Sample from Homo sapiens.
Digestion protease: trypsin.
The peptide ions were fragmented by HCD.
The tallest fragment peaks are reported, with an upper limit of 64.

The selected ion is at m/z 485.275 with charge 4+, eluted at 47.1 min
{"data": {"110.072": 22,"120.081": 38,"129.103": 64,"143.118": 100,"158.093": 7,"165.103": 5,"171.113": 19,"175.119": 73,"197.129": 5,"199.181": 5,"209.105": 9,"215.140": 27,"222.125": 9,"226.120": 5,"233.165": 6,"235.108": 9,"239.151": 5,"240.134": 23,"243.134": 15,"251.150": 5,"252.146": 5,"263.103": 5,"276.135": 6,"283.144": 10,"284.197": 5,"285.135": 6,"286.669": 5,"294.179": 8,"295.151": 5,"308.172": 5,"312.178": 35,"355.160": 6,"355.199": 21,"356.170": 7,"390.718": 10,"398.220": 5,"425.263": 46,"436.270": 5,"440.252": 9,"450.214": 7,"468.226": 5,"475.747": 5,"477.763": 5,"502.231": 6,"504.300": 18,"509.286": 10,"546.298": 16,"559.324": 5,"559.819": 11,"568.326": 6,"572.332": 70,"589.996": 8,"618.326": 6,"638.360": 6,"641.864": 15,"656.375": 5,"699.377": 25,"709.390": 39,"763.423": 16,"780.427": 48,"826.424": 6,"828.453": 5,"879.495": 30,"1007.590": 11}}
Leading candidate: GLLEKDFQKVAHFIHR, almost certain
PTMs: none | Theoretical neutral mass: 1937.0636 Da | Cleavages seen: 14 of 15 | Protein: Serine hydroxymethyltransferase, cytosolic (SHMT1, P34896) | Position in protein: 412-427 | Organism: Homo sapiens | Observed mass: 1937.071 Da | Order taken from the database: G1-L2
Fragment ions:
110.072 imm. H
120.081 imm. F
143.118 a2
158.093 y1-NH3
171.113 b2
175.119 y1
209.105 int(AH)
215.140 int(LE-CO)
235.108 int(DF-CO)
243.134 int(LE)
251.150 int(IH)
263.103 int(DF)
276.135 int(FQ)
284.197 b3
285.135 int(HF)
286.669 y4 2+
295.151 y2-NH3
308.172 int(VAH)
312.178 y2
355.199 y5 2+
356.170 int(AHF)
390.718 y6 2+
398.220 int(HFI)
425.263 y3
436.270 int(KVAH)
440.252 y7 2+
504.300 y8 2+
509.286 y12 3+
559.819 y9-NH3 2+
568.326 y9 2+
572.332 y4
589.996 y14 3+
641.864 y10 2+
699.377 y11 2+
709.390 y5
763.423 y12 2+
780.427 y6
879.495 y7
1007.590 y8